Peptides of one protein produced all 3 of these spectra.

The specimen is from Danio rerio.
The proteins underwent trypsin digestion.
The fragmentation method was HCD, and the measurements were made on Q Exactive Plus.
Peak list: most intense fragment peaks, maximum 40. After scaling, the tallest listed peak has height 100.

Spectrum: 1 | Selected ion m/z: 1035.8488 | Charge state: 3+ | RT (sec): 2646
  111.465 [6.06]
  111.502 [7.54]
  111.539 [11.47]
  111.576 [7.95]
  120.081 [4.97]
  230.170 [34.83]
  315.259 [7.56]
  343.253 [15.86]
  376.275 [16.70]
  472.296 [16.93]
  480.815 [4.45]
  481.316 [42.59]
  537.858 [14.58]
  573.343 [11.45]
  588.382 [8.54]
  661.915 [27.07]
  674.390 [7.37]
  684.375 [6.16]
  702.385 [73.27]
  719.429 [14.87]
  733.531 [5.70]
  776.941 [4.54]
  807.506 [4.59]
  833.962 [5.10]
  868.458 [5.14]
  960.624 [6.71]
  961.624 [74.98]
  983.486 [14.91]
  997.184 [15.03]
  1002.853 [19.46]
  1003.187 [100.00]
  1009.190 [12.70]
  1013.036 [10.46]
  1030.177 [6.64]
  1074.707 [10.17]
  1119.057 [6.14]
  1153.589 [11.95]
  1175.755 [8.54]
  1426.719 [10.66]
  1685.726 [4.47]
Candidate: (tmt)-IETEPS(ph)DTQENDDFTLPMK(tmt)K(tmt), probability 98%
Fragment annotation:
376.275: y(1)
733.531: y(2)
961.624: y(4)
481.316: y(4) 2+
1074.707: y(5)
537.858: y(5) 2+
1175.755: y(6)
588.382: y(6) 2+
661.915: y(7) 2+
719.429: y(8) 2+
776.941: y(9) 2+
833.962: y(10) 2+
1013.036: y(13) 2+
343.253: b(1)
472.296: b(2)
573.343: b(3)
702.385: b(4)
1153.589: y(16)-H3PO4 2+
684.375: b(4)-H2O
868.458: b(6)-H3PO4
983.486: b(7)-H3PO4
1685.726: b(13)-H3PO4
315.259: a(1)
674.390: a(4)
1003.187: parent-H3PO4 3+
1030.177: parent-NH3 3+
120.081: imm(F)
230.170: intact tag

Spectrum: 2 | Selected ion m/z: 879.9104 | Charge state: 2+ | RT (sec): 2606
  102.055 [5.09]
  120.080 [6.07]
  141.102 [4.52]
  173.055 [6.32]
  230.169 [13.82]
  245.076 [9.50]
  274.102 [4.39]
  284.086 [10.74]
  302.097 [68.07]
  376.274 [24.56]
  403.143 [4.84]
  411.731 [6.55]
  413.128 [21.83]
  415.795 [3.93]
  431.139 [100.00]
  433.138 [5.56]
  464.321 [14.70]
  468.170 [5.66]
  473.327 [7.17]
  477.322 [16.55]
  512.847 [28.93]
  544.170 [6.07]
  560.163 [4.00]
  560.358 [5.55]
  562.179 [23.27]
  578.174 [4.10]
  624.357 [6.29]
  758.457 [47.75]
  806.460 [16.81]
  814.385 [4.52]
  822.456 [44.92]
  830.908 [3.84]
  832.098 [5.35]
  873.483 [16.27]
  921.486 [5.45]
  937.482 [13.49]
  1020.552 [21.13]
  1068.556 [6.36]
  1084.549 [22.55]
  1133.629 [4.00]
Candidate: (ac)-SGDEMIFDPTM(ox)TK(tmt), probability 99%
Fragment annotation:
376.274: y(1)
477.322: y(2)
624.357: y(3)
822.456: y(5)
937.482: y(6)
1084.549: y(7)
302.097: b(3)
431.139: b(4)
562.179: b(5)
560.358: y(3)-CH4SO
758.457: y(5)-CH4SO
873.483: y(6)-CH4SO
1020.552: y(7)-CH4SO
1133.629: y(8)-CH4SO
284.086: b(3)-H2O
413.128: b(4)-H2O
544.170: b(5)-H2O
102.055: a(1)
274.102: a(3)
403.143: a(4)
173.055: int. GD
245.076: int. DE
433.138: int. GDEM
120.080: imm(F)
230.169: intact tag

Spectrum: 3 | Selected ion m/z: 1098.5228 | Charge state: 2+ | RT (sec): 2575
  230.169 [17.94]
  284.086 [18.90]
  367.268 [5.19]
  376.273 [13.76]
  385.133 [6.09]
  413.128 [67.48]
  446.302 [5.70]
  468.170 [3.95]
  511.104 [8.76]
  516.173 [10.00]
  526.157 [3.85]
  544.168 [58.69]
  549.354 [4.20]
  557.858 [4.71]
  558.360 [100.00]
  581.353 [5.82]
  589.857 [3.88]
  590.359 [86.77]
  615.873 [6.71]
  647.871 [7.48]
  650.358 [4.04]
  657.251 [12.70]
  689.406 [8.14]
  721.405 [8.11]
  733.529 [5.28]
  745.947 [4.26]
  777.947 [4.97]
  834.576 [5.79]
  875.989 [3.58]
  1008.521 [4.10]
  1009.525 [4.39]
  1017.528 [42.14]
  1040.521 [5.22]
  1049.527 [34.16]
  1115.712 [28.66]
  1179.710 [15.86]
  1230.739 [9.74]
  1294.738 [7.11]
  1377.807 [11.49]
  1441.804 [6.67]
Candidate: (ac)-S(ph)GDEMIFDPTM(ox)TK(tmt)K(tmt), probability 99%
Fragment annotation:
376.273: y(1)
733.529: y(2)
834.576: y(3)
1179.710: y(6)
1294.738: y(7)
647.871: y(7) 2+
1441.804: y(8)
721.405: y(8) 2+
777.947: y(9) 2+
511.104: b(4)
1115.712: y(6)-CH4SO
1230.739: y(7)-CH4SO
615.873: y(7)-CH4SO 2+
1377.807: y(8)-CH4SO
689.406: y(8)-CH4SO 2+
745.947: y(9)-CH4SO 2+
284.086: b(3)-H3PO4
413.128: b(4)-H3PO4
544.168: b(5)-H3PO4
657.251: b(6)-H3PO4
1049.527: parent-H3PO4 2+
230.169: intact tag

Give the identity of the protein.
Eukaryotic translation initiation factor 2 subunit 2 (eif2s2, Q6NY78).

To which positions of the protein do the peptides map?
SGDEMIFDPTMTK (2-14), SGDEMIFDPTMTKK (2-15), IETEPSDTQENDDFTLPMKK (102-121).

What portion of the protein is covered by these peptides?
Coverage = 34/327 residues = 10%.